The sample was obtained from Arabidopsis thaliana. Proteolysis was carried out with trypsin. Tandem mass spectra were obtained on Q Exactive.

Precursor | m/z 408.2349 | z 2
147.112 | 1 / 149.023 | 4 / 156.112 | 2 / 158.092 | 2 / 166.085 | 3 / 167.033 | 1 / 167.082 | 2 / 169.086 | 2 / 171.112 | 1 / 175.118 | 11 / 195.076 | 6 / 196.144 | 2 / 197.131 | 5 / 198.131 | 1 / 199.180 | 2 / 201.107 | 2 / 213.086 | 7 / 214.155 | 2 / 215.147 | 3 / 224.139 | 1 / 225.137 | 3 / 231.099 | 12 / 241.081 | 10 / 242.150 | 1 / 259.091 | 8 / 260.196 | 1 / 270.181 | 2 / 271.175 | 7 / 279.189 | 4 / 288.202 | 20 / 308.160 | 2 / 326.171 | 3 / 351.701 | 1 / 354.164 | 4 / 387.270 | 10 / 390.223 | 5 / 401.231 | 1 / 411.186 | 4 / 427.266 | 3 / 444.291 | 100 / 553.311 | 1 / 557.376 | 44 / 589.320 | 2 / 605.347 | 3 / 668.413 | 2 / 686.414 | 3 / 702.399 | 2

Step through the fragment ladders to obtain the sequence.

The precursor is at m/z 408.2349, its charge is 2+, and its neutral mass is 814.455 Da.

y series | from C-terminus | start H2O + H+ (19.018):
y1 175.118: +156.100 = R
y2 288.202: +113.084 = L/I
y3 387.270: +99.068 = V
y4 444.291: +57.021 = G
y5 557.376: +113.085 = L/I
y6 686.414: +129.038 = E
Step from the final y ion to the whole peptide (MH+): 129.05 = E

The assignment is EEIGVLR, and calculation gives its mass as 814.455 Da. Caveat: nothing in these steps tells L from I.

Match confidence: firm
Peak assignments: y1 at 175.118 | y2 at 288.202 | y3 at 387.270 | y4 at 444.291 | y5 at 557.376 | y5++ at 279.189 | y6 at 686.414 | b2 at 259.091 | y1-NH3 at 158.092 | y2-NH3 at 271.175 | y4-NH3 at 427.266 | y6-H2O at 668.413 | b2-H2O at 241.081 | b3-H2O at 354.164 | b4-H2O at 411.186 | a2 at 231.099 | internal IG at 171.112 | internal IGV at 270.181